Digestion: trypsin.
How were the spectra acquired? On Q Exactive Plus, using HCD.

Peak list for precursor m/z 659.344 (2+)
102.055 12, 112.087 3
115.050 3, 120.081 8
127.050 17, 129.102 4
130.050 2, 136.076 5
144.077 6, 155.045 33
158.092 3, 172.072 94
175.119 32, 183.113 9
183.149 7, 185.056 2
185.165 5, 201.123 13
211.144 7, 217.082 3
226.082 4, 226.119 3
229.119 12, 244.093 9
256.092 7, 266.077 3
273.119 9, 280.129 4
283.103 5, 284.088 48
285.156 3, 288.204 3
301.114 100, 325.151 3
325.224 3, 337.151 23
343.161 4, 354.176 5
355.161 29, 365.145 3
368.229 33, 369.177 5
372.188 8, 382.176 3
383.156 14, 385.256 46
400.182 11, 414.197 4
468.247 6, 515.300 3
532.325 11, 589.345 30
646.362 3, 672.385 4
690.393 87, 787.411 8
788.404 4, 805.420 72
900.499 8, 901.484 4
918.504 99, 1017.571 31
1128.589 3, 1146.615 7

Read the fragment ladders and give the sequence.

Precursor (2+) at m/z 659.344: neutral mass 1316.673 Da.

y ions read from the C-terminal end; the starting point is water plus a proton (19.018):
y1 175.119: +156.101 = R
y2 288.204: +113.085 = L/I
y3 385.256: +97.052 = P
y4 532.325: +147.069 = F
y5 589.345: +57.020 = G
y6 690.393: +101.048 = T
y7 805.420: +115.027 = D
y8 918.504: +113.084 = L/I
y9 1017.571: +99.067 = V
y10 1146.615: +129.044 = E
MH+ - last y ion: 171.07 = a gap (could be G + N, in either order)

From the N-terminus, the b series, with one proton (1.007) as its origin:
b2 172.072: +171.065 = a gap (could be G + N, in either order)
b3 301.114: +129.042 = E
b4 400.182: +99.068 = V

The steps fix (171.065 Da)EVLDTGFPLR, where a mass stands for residues that they leave open. L is written for L/I.

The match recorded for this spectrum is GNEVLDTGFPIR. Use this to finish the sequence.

171.065: GN, 171.064 by calculation
The whole peptide comes to 1316.672 Da, against 1316.673 measured.

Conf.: near certain, 99%
Fragment ions:
y1	175.119
y2	288.204
y3	385.256
y4	532.325
y5	589.345
y6	690.393
y7	805.420
y8	918.504
y9	1017.571
y10	1146.615
b2	172.072
b3	301.114
b4	400.182
y1-NH3	158.092
y3-NH3	368.229
y4-NH3	515.300
y6-H2O	672.385
y7-H2O	787.411
y8-H2O	900.499
y8-NH3	901.484
b2-NH3	155.045
b3-H2O	283.103
b3-NH3	284.088
b4-H2O	382.176
b4-NH3	383.156
a2	144.077
a3	273.119
a4	372.188
internal PI-CO	183.149
internal EV-CO	201.123
internal PI	211.144
internal DT	217.082
internal NE-H2O	226.082
internal EV	229.119
internal NE	244.093
internal NEV-H2O	325.151
internal NEV	343.161
Imm-E	102.055
Imm-R-NH3	112.087
Imm-F	120.081